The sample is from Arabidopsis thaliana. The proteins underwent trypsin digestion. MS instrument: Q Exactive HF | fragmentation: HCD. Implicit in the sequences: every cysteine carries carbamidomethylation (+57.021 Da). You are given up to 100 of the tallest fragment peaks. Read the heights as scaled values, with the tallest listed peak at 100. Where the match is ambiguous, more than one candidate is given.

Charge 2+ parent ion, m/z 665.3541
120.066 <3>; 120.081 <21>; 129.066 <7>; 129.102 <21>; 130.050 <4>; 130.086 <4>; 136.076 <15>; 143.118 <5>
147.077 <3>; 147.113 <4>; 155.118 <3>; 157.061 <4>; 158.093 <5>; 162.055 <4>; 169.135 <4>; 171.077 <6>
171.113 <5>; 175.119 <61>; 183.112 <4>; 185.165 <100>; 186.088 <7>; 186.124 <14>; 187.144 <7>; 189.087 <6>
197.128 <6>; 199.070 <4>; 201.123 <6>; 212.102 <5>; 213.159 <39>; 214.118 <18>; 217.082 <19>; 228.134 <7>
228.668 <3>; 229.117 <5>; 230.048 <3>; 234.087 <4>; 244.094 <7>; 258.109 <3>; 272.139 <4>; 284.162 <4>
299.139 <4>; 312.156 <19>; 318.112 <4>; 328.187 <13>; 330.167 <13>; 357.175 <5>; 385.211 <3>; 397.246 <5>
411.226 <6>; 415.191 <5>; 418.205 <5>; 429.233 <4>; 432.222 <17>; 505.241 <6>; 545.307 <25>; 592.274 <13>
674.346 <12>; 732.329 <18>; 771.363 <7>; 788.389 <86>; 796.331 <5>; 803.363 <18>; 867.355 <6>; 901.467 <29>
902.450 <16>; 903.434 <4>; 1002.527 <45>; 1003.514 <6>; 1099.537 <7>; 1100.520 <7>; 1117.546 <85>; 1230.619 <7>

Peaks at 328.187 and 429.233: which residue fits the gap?
Between the peaks lies a gap of 101.046, matching threonine (T), for which the residue mass is 101.048.

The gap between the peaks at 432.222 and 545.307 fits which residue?
A gap of 113.085 fits leucine or isoleucine (L/I), residue mass 113.084.

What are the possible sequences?
VLDTINEIQER
P(correct): 0.99
Other candidates: nothing close

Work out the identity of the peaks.
y1-NH3+ = 158.09; y1+ = 175.12; a2+ = 185.17; internal-DT-CO = 189.09; internal-DT-H2O = 199.07; internal-LD-CO = 201.12; b2+ = 213.16; internal-DT = 217.08; internal-IN = 228.13; internal-LD = 229.12; internal-NE = 244.09; internal-QE = 258.11; internal-LDT-H2O = 312.16; b3+ = 328.19; internal-LDT = 330.17; internal-INE = 357.18; b4-H2O+ = 411.23; y3-NH3+ = 415.19; b4+ = 429.23; y3+ = 432.22; y4+ = 545.31; y5+ = 674.35; y6-NH3+ = 771.36; y6+ = 788.39; y7+ = 901.47; y8+ = 1002.53; y9-H2O+ = 1099.54; y9-NH3+ = 1100.52; y9+ = 1117.55; y10+ = 1230.62